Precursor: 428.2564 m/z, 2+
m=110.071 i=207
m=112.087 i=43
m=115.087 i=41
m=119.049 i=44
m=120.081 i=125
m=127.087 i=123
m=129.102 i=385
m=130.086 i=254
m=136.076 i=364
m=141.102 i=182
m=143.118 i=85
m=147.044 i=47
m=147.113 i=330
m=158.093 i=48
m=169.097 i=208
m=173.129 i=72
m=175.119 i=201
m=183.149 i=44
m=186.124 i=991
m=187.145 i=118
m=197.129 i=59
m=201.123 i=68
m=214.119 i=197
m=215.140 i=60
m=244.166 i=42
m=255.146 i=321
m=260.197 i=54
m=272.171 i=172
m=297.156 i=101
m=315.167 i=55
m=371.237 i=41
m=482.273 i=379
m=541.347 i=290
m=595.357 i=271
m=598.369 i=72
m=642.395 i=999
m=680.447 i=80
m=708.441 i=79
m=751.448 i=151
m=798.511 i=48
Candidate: NVTLGVPR
Confidence in the match: almost certain
Modified residues: none | Chemical formula: C37H66N12O11 | Share of listed intensity explained: 51% | Species: Homo sapiens | Observed mass: 854.498 Da | Stretches of unproven order: N1-V2, L4-G5
Fragment assignments:
m=110.071 i=207 = ?
m=112.087 i=43 = immonium R-NH3
m=115.087 i=41 = ?
m=119.049 i=44 = ?
m=120.081 i=125 = ?
m=127.087 i=123 = ?
m=129.102 i=385 = ?
m=130.086 i=254 = ?
m=136.076 i=364 = ?
m=141.102 i=182 = ?
m=143.118 i=85 = ?
m=147.044 i=47 = ?
m=147.113 i=330 = ?
m=158.093 i=48 = y1-NH3
m=169.097 i=208 = ?
m=173.129 i=72 = int(VT-CO)
m=175.119 i=201 = y1
m=183.149 i=44 = ?
m=186.124 i=991 = a2
m=187.145 i=118 = int(TL-CO)
m=197.129 i=59 = int(VP)
m=201.123 i=68 = int(VT)
m=214.119 i=197 = b2
m=215.140 i=60 = int(TL)
m=244.166 i=42 = ?
m=255.146 i=321 = y2-NH3
m=260.197 i=54 = ?
m=272.171 i=172 = y2
m=297.156 i=101 = b3-H2O
m=315.167 i=55 = b3
m=371.237 i=41 = y3
m=482.273 i=379 = ?
m=541.347 i=290 = y5
m=595.357 i=271 = ?
m=598.369 i=72 = ?
m=642.395 i=999 = y6
m=680.447 i=80 = ?
m=708.441 i=79 = ?
m=751.448 i=151 = ?
m=798.511 i=48 = ?

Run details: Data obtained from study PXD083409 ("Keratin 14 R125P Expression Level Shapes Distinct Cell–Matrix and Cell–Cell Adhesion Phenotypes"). Source organism: Homo sapiens. The sample: material: integrin adhesion complexes from keratinocytes; time: 72 h culture; extract: DTBP-crosslinked integrin adhesion complex isolation, in-gel trypsin digestion. The digesting enzyme was trypsin. For these measurements the instrument was Q Exactive HF.